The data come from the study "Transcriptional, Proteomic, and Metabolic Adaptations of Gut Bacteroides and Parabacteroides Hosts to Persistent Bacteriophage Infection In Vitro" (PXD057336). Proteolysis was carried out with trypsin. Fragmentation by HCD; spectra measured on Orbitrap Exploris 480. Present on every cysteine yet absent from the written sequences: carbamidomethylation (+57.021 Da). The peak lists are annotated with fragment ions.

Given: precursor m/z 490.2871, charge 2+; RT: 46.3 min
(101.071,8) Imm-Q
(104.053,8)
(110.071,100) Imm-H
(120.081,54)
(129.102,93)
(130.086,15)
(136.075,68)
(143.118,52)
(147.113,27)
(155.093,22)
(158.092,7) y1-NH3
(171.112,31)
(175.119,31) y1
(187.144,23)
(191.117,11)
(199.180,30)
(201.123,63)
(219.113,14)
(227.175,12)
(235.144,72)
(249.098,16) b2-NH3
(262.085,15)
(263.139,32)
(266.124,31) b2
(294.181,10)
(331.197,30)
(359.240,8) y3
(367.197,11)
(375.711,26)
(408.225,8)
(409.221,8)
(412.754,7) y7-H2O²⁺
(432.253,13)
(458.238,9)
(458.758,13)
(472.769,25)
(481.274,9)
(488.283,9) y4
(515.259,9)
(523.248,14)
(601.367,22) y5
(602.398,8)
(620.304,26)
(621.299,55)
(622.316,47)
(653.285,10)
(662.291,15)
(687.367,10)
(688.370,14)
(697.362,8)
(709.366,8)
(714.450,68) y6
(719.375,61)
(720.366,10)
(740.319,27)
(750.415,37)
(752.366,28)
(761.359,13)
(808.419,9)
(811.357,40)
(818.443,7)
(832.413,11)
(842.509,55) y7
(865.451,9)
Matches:
  HQIIEALR - 0.99
Modified residues: none; Elemental formula: C43H74N14O12; Theoretical neutral mass: 978.5611 Da; Precursor error: -1.4 ppm; Intensity explained: 22%; Backbone bonds with an ion: 6 of 7; Observed mass: 978.560 Da; Order taken from the database: A6-L7
Probably mixed in: YVVMSAPSK/2 at m/z 491.26, with 147.113 = y1, 263.139 = b2, 331.197 = y3, 620.304 = y6, 719.375 = y7, 818.443 = y8